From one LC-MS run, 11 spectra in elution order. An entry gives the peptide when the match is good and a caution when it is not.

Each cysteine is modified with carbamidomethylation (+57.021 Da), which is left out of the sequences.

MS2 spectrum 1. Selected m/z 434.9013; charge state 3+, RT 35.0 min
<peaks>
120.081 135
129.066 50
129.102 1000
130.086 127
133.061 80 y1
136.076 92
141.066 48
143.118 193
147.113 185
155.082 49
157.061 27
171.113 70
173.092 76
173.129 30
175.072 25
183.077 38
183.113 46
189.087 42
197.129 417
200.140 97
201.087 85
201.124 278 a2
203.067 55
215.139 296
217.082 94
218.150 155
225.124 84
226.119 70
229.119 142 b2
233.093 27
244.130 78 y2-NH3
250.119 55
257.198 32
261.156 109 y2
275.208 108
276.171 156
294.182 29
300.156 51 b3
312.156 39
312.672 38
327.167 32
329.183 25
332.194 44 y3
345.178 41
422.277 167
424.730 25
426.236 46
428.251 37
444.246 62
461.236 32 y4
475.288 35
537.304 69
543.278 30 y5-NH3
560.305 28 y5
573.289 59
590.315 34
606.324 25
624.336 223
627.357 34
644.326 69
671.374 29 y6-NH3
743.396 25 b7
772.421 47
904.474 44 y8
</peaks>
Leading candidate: VEAVTDKVEAKN
Confidence: 99%
Formula: C55H95N15O21
Measured neutral mass: 1301.682 Da

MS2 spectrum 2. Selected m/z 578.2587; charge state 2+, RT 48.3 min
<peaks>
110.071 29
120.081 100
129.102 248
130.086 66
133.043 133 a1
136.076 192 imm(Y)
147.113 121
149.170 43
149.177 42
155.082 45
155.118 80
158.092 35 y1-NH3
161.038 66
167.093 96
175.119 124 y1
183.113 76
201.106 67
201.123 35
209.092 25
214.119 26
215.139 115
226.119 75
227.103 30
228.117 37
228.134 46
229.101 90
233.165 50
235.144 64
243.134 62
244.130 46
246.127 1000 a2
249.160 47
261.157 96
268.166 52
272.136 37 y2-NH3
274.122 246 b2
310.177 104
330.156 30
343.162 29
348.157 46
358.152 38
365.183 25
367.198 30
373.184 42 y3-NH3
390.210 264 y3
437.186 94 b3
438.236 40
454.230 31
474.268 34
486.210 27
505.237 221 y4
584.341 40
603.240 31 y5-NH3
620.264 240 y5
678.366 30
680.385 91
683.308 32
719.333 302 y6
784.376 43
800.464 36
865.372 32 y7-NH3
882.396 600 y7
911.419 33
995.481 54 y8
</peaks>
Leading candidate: CLYVDDTNR
Confidence: 99%
Formula: C47H74N14O18S
Measured neutral mass: 1154.503 Da

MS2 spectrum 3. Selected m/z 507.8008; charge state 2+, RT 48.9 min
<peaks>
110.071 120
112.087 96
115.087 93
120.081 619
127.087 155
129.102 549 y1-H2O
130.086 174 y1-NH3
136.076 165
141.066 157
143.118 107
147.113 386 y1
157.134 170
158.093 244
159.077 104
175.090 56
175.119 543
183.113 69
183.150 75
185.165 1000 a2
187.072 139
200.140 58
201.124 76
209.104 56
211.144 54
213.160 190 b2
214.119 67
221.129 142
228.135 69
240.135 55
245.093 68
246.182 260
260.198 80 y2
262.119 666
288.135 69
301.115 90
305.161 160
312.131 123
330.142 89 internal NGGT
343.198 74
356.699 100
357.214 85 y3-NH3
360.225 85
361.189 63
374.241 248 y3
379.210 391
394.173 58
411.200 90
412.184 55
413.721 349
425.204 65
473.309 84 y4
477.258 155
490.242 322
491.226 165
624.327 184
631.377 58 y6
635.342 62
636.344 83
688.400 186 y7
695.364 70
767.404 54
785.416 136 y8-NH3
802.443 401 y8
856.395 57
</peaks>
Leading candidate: VINGGTVNIK
Confidence: 55%
Runners-up: VINGGTLNVK, probability 40%
Different peptides fit this precursor.
Measured neutral mass: 1013.587 Da

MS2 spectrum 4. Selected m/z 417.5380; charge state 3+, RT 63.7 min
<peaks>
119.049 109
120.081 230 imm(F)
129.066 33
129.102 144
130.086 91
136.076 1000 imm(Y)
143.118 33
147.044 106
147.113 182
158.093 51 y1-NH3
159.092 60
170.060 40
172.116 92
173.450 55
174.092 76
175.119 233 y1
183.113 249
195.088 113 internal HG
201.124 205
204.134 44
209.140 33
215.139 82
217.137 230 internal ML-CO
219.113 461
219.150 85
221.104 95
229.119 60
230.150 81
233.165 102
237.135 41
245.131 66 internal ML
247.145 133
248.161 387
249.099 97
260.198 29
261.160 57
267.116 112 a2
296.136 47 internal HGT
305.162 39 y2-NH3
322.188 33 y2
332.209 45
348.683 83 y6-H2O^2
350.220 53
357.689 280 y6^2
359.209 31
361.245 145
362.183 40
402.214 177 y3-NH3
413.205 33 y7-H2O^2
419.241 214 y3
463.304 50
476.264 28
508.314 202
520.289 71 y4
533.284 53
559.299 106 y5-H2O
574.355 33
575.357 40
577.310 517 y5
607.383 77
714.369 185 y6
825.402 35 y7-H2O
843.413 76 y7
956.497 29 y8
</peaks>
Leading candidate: YMLEHGTPFR
Confidence: 99%
Formula: C57H83N15O15S
Measured neutral mass: 1249.592 Da

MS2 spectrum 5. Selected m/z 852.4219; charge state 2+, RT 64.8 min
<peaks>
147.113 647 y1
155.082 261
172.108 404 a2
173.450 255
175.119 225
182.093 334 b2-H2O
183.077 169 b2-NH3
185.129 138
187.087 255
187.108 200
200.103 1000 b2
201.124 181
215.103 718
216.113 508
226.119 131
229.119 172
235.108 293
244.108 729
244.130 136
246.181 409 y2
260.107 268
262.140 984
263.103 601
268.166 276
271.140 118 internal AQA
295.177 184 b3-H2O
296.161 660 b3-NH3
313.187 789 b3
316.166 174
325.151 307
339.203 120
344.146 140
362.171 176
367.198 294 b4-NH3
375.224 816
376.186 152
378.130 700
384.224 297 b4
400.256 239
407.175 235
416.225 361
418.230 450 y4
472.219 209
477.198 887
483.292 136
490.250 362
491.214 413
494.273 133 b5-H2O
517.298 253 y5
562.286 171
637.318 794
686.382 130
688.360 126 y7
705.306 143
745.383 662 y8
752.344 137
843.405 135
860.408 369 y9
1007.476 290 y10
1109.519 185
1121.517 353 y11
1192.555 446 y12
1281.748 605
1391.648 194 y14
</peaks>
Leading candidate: QAIAQANFDGGNVGDVK
Confidence: 99%
Formula: C72H114N22O26
Measured neutral mass: 1702.829 Da

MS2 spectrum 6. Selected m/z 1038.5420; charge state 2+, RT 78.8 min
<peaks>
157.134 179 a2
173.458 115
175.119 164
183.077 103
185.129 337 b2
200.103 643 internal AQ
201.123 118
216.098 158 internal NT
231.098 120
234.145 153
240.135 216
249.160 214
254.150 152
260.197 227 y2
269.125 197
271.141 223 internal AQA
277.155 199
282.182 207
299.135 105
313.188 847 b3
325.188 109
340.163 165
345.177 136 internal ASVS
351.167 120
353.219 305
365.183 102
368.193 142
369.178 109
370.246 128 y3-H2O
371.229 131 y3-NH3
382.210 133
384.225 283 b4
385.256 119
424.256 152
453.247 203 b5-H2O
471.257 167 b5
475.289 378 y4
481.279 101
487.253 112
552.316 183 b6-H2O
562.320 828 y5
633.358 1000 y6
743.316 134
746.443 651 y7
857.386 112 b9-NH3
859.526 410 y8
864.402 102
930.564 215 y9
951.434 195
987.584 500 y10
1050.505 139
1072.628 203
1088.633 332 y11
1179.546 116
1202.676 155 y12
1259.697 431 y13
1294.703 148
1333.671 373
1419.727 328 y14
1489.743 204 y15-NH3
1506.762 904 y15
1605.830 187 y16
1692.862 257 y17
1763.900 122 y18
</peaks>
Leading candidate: LAQASVSCGNTGALLASSQLK
Confidence: 70%
Runners-up: IAQASVSCGNTGALLASSQLK, probability 25%
These differ only by I and L, which have the same mass.
Measured neutral mass: 2075.069 Da

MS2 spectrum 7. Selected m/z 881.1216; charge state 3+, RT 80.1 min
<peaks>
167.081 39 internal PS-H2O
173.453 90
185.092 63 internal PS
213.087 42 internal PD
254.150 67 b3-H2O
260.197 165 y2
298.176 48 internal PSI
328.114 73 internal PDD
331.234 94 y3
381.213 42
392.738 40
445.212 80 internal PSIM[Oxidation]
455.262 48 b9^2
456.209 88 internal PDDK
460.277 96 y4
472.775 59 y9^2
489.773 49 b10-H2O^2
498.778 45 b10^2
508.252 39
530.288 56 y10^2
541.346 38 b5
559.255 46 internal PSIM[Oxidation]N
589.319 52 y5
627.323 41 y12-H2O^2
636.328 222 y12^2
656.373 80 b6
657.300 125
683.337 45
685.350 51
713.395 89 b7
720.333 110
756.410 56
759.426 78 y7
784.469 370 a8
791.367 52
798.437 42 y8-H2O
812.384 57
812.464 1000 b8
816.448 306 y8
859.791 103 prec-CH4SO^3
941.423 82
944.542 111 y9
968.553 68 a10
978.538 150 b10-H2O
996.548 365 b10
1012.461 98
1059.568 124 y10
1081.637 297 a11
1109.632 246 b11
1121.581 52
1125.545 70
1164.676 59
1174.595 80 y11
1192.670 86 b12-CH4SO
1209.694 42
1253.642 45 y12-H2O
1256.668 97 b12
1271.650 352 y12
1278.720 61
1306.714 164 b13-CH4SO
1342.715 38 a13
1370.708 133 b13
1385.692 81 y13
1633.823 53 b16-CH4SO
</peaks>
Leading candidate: GTIIRDGVPSIM[Oxidation]NPDDKGGLEEALK
Confidence: 99%
Formula: C112H189N31O40S
Measured neutral mass: 2640.343 Da

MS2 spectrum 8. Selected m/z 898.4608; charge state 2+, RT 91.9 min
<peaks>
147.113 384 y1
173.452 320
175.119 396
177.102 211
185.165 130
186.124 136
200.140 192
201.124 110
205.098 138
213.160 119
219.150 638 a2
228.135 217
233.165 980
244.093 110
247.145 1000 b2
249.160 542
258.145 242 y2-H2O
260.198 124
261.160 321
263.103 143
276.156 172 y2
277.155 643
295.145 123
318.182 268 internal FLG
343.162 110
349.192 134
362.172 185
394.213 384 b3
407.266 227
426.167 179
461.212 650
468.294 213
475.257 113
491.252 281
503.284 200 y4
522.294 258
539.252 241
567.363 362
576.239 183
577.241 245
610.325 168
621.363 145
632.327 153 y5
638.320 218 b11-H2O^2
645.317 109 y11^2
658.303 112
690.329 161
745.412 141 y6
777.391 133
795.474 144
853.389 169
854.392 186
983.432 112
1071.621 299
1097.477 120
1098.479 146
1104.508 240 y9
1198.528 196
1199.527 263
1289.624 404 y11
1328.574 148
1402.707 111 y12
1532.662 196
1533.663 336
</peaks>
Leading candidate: VFFLGKDEDIENLEK
Confidence: 99%
Formula: C82H126N18O27
Measured neutral mass: 1794.907 Da

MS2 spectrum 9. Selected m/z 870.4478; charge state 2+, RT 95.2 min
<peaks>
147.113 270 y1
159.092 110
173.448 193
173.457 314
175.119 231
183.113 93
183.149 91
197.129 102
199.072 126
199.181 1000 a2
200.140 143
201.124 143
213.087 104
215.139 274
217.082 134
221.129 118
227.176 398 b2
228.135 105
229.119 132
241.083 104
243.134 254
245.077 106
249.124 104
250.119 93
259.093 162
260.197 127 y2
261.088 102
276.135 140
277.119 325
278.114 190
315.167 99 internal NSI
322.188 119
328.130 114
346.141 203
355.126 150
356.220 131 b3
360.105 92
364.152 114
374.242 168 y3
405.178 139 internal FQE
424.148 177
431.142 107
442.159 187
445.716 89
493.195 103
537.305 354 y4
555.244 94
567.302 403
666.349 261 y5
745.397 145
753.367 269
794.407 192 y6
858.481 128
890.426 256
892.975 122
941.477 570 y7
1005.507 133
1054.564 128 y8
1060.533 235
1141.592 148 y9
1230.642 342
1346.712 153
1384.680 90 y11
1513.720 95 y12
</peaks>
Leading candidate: IIEENSIFQEYNIK
Confidence: 99%
Formula: C79H122N18O26
Measured neutral mass: 1738.881 Da
Further peaks fit a co-eluting peptide: ESFEIADDEVEIGLGIHGEPGTHR (3+), giving 175.119 y1; 217.082 b2; 364.152 b3; 493.195 b4; 567.302 y5; 753.367 y7; 890.426 y8; 1060.533 y10; 1230.642 y12

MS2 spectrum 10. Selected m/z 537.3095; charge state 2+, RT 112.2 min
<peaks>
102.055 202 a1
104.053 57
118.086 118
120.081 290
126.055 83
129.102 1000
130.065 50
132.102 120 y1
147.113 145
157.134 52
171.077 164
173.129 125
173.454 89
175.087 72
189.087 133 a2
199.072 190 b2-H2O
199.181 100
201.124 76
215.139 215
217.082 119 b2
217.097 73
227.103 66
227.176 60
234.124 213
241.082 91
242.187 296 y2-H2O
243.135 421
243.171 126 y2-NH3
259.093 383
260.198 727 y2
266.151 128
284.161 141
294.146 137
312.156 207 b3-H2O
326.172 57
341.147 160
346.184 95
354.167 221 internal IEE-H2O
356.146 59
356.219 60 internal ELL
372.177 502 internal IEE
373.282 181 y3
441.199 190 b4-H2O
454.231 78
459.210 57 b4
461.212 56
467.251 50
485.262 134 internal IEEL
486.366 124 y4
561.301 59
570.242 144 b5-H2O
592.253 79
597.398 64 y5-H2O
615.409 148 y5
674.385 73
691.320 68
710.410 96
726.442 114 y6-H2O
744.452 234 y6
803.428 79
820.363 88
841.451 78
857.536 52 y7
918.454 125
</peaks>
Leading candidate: ESIEELLKI
Confidence: 50%
Runners-up: ESIEEILKI, probability 50%
These differ only by I and L, which have the same mass.
Measured neutral mass: 1072.604 Da
Further peaks fit a co-eluting peptide: NFLEALDELEREK (3+), giving 147.113 y1; 561.301 y4; 674.385 y5; 803.428 y6; 918.454 y7

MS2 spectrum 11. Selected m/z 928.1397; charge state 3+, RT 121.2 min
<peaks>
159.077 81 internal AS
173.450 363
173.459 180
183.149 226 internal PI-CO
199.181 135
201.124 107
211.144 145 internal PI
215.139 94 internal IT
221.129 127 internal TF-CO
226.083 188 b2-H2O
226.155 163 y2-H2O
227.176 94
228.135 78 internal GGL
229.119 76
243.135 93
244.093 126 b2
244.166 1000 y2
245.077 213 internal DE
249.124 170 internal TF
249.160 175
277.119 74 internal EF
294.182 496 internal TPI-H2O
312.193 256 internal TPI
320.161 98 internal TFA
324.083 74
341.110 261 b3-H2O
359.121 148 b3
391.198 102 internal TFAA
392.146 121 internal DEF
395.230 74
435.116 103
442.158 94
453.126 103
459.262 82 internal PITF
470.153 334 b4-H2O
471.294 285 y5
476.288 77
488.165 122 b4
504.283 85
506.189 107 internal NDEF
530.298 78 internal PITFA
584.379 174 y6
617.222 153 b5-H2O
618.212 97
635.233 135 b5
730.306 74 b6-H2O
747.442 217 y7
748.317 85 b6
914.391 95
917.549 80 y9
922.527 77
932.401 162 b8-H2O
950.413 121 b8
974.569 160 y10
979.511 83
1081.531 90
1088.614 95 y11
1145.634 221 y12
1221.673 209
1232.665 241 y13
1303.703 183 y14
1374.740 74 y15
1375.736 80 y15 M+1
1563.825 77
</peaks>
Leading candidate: ENDEFITTPITFAASGNGGLYLGGIPK
Confidence: 99%
Formula: C126H192N30O41
Measured neutral mass: 2781.397 Da

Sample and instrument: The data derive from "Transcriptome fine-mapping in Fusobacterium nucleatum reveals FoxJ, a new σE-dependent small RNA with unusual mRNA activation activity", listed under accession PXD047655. This sample is of Fusobacterium nucleatum subsp. nucleatum ATCC 23726 origin. Conditions of this sample: strain: ATCC 23726; material: cells; genome: NZ_CP028109.1. Digestion was done with trypsin. Mass spectrometer Orbitrap Fusion, fragmentation HCD.